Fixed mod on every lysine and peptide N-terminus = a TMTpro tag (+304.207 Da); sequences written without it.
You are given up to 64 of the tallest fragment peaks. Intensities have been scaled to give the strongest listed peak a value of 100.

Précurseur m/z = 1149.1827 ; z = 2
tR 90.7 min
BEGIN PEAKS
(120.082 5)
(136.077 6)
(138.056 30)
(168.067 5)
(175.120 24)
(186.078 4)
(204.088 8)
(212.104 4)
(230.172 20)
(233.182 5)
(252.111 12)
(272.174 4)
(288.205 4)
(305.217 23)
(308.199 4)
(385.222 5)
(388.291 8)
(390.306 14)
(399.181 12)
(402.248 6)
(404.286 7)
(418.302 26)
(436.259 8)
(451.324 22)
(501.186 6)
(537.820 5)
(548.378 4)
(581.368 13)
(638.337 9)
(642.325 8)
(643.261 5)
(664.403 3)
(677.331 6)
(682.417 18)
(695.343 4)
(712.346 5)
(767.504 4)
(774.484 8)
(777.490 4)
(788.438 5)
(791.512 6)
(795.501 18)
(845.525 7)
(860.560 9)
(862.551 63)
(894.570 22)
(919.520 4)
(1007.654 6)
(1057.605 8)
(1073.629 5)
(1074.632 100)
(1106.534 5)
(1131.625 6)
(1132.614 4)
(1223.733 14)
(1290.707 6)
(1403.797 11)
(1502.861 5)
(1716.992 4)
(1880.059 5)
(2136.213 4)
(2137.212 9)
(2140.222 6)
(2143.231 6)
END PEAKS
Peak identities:
136.077,imm(Y)
305.217,intact tag
390.306,a1
418.302,b1
451.324,y1
537.820,y7++
581.368,b2
664.403,b3-H2O
682.417,b3
767.504,a4
774.484,y4-NH3
777.490,b4-H2O
791.512,y4
795.501,b4
845.525,y5-NH3
862.551,y5
894.570,b5
1007.654,b6
1057.605,y7-NH3
1074.632,y7
1223.733,b8
1290.707,y9
1403.797,y10
1502.861,y11
1716.992,y13
1880.059,y14
ID: LYTLVLTDPDAPSRK [near certain]
Mods: only the fixed ones
Molecular formula: C92[13C]14H175N21[15N]4O30
Calculated mass: 2296.3288 Da
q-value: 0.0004
Species: Mus musculus
Observed mass: 2296.351 Da
Order not shown by the fragments: T7-D8, P9-D10, P12-R14

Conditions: Organism(s): Mus musculus. Sample details: run type: fraction series; material: neocortex; fraction: basic pH fraction 30. The proteins had been digested by trypsin. Setup: Orbitrap Exploris 480, HCD.